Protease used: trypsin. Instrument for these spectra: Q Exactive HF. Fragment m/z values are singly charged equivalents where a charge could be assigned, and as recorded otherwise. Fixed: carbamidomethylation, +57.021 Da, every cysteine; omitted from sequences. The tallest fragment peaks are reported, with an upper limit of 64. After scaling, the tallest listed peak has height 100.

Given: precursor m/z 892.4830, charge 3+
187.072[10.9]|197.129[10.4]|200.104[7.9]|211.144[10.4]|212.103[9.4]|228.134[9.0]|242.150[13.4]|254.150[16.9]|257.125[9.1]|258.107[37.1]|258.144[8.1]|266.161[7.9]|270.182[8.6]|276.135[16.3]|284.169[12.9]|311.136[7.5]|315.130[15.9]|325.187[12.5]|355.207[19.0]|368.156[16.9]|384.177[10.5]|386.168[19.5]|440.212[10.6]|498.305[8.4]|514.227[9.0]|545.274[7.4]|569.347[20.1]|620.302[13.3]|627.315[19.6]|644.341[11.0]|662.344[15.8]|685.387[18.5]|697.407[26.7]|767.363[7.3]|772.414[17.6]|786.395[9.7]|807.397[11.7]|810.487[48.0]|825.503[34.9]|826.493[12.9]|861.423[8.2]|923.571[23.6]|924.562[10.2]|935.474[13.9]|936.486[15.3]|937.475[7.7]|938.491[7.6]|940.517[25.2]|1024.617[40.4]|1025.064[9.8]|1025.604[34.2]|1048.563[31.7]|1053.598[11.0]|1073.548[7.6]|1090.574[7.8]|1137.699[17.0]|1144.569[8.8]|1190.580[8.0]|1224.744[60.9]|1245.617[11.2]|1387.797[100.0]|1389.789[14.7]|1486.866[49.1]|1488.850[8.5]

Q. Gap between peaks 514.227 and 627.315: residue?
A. Gap 113.088: leucine or isoleucine (L/I), residue mass 113.084.

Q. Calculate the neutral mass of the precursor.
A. Computed: 2674.427 Da. Method: (m/z − 1.00728) × 3.

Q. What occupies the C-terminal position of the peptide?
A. Lysine, i.e. K.

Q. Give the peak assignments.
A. 187.072 [GE internal]; 200.104 [b3]; 242.150 [QL internal]; 257.125 [b4]; 258.107 [EQ internal]; 258.144 [SGL internal]; 266.161 [y2-H2O]; 270.182 [GLV internal]; 284.169 [y2]; 315.130 [GEQ internal]; 368.156 [b5-H2O]; 386.168 [b5]; 498.305 [y4]; 514.227 [b6]; 569.347 [y5]; 627.315 [b7]; 697.407 [y6]; 810.487 [y7]; 923.571 [y8]; 1024.617 [y9]; 1137.699 [y10]; 1224.744 [y11]; 1387.797 [y12]; 1486.866 [y13]

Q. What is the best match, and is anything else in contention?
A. GAAGEQLSFASGLVYSLTLLQATLHK 99%